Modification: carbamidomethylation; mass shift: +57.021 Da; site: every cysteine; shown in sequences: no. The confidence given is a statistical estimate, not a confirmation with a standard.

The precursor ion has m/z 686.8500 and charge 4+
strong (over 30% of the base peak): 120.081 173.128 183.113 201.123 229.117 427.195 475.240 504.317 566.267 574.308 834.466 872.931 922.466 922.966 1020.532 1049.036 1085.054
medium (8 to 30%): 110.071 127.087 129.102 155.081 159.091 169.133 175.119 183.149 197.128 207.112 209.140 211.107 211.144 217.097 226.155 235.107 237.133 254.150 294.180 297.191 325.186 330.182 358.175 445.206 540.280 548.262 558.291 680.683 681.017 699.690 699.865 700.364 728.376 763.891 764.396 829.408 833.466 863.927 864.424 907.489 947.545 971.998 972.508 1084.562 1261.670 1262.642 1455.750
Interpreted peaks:
m/z 175.119: y1
m/z 475.240: y3
m/z 574.308: y4
m/z 834.466: y6
m/z 947.545: y7
m/z 1261.670: y10
m/z 699.865: y11^2
m/z 1455.750: y12
m/z 728.376: y12^2
m/z 763.891: y13^2
m/z 829.408: y14^2
m/z 872.931: y15^2
m/z 922.466: y16^2
m/z 971.998: y17^2
m/z 1020.532: y18^2
m/z 680.683: y18^3
m/z 1049.036: y19^2
m/z 699.690: y19^3
m/z 1084.562: y20^2
m/z 229.117: b2
m/z 863.927: y15-H2O^2
m/z 864.424: y15-NH3^2
m/z 211.107: b2-H2O
m/z 358.175: b3-H2O
m/z 445.206: b4-H2O
m/z 558.291: b5-H2O
m/z 201.123: a2
m/z 127.087: int(GP-CO)
m/z 155.081: int(GP)
m/z 169.133: int(PV-CO)
m/z 197.128: int(PV)
m/z 207.112: int(FS-CO)
m/z 217.097: int(FS-H2O)
m/z 235.107: int(FS)
m/z 254.150: int(GPV)
m/z 325.186: int(AGPV)
m/z 110.071: imm H
m/z 120.081: imm F
m/z 681.017: y18^3 M+1
m/z 700.364: y11^2 M+1
m/z 764.396: y13^2 M+1
m/z 922.966: y16^2 M+1
m/z 972.508: y17^2 M+1
Best match: EVFSLAGPVVSMAGHGEQLFIVYHR with an M+1 precursor [0.90]
Modifications: none; Matched intensity: 74%; Bonds covered: 17 of 24; Neutral mass: 2743.371 Da (M+1 peak)

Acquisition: Taxonomy: Homo sapiens. Enzymatic digestion was performed using trypsin. Fragmentation by HCD.